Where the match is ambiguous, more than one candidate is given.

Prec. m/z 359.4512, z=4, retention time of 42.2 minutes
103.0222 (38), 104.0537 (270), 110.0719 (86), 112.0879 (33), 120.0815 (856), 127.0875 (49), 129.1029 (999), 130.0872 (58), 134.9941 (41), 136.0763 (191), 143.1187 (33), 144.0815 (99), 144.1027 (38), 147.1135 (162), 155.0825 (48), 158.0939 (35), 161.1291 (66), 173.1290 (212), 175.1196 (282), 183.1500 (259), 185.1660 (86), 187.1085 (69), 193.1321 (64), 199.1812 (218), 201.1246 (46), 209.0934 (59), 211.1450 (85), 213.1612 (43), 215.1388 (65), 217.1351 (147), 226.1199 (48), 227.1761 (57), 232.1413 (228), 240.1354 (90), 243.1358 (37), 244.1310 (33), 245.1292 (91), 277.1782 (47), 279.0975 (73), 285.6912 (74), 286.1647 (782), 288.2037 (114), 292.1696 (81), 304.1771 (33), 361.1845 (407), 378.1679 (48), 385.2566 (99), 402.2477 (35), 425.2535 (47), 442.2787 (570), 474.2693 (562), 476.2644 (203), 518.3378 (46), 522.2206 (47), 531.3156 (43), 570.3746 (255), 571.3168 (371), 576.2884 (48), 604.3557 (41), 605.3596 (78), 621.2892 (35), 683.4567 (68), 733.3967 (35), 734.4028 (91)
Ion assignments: y1 175.1196 | y2 288.2037 | y3 385.2566 | y3++ 193.1321 | y4 442.2787 | y5 570.3746 | y5++ 285.6912 | y6 683.4567 | y1-NH3 158.0939 | y4-NH3 425.2535 | y5-NH3++ 277.1782 | int(YDV) 378.1679 | int(DKYD) 522.2206 | Imm-M 104.0537 | Imm-R-NH3 112.0879 | Imm-Y 136.0763
Best hit: MDKYDVIKGPLR
Match confidence: firm
Elemental formula: C64H107N17O18S | Precursor error: +3.9 ppm | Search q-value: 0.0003 | Protein match: Large ribosomal subunit protein uL23 (rplW, Q1Q136) | Position in protein: 1-12 | Taxon: Kuenenia stuttgartiensis | Residues the ladder does not order: M1-V6

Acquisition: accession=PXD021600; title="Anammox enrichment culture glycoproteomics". Organisms in this study: Candidatus Kuenenia stuttgartensis and Candidatus Brocadia sapporoensis. Sample conditions: material: enrichment culture biomass. Proteins were subjected to digestion with trypsin. The measurements used Q Exactive as the mass spectrometer and HCD for fragmentation.